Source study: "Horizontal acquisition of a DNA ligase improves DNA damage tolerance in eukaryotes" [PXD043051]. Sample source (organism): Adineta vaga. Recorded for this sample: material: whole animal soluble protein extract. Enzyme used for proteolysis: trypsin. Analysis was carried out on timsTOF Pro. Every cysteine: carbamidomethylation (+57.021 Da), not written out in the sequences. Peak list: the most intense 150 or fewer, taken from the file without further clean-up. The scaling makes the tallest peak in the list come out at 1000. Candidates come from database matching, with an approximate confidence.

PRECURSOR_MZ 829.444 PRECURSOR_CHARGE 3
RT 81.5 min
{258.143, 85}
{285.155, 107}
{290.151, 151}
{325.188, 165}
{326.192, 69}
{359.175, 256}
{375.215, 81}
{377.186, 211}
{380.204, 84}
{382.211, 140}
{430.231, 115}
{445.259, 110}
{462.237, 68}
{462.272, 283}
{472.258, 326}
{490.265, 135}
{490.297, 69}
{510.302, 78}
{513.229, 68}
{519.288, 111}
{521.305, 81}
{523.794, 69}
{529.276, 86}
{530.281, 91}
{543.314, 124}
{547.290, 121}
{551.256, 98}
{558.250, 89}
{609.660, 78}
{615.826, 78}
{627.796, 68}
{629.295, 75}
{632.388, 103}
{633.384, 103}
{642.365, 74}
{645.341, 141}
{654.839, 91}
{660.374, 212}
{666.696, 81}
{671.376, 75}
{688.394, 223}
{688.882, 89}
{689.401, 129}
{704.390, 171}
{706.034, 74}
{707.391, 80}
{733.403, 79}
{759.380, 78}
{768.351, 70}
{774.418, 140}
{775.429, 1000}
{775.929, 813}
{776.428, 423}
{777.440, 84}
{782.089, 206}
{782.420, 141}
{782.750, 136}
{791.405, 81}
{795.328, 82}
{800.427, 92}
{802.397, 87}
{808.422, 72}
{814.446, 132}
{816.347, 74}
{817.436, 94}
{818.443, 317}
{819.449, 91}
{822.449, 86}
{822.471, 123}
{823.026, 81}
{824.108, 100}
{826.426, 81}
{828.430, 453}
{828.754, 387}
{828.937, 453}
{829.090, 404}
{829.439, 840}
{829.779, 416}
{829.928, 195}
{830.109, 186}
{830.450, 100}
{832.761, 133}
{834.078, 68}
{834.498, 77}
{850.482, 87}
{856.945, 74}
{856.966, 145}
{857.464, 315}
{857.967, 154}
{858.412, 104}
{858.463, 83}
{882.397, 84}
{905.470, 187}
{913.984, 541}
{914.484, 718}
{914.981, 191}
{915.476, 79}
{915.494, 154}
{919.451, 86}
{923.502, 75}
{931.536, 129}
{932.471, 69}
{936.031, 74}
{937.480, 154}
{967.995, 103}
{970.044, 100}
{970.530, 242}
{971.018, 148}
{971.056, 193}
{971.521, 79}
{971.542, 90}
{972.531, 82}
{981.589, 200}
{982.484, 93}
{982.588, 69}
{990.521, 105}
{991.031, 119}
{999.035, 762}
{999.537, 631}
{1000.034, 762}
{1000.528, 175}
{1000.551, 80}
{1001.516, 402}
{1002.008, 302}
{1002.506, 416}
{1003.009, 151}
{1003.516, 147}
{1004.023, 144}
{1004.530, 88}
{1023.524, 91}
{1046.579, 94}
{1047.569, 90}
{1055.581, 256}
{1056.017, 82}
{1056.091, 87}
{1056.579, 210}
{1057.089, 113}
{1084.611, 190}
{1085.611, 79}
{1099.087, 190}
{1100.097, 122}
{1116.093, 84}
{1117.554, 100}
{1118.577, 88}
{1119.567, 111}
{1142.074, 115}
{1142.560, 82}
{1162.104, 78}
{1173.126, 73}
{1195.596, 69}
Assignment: AAFSLGINYPNQASAPHLILGGFK, 0.90
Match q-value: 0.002
Observed mass: 2485.310 Da
Peak annotations: 258.143 int SLG, 285.155 int GIN, 290.151 b3, 359.175 b4-H2O, 377.186 b4, 462.272 a5, 472.258 b5-H2O, 490.265 b5, 521.305 y5, 529.276 b6-H2O, 547.290 b6, 642.365 b7-H2O, 660.374 b7, 774.418 b8, 775.429 y15 2+, 775.929 y15 2+ isotope, 776.428 y15 2+ 2nd isotope, 782.089 y22 3+, 782.420 y22 3+ isotope, 782.750 y22 3+ 2nd isotope, 856.966 y16 2+, 905.470 y17-NH3 2+, 913.984 y17 2+, 914.484 y17 2+ isotope, 914.981 y17 2+ 2nd isotope, 915.476 y17 2+ 3rd isotope, 937.480 b9, 970.530 y18 2+, 981.589 y9, 982.588 y9 isotope, 990.521 y19-NH3 2+, 991.031 y19-NH3 2+ isotope, 999.035 y19 2+, 999.537 y19 2+ isotope, 1000.034 y19 2+ 2nd isotope, 1000.528 y19 2+ 3rd isotope, 1046.579 y20-H2O 2+, 1055.581 y20 2+, 1056.091 y20 2+ isotope, 1099.087 y21 2+, 1162.104 b23-NH3 2+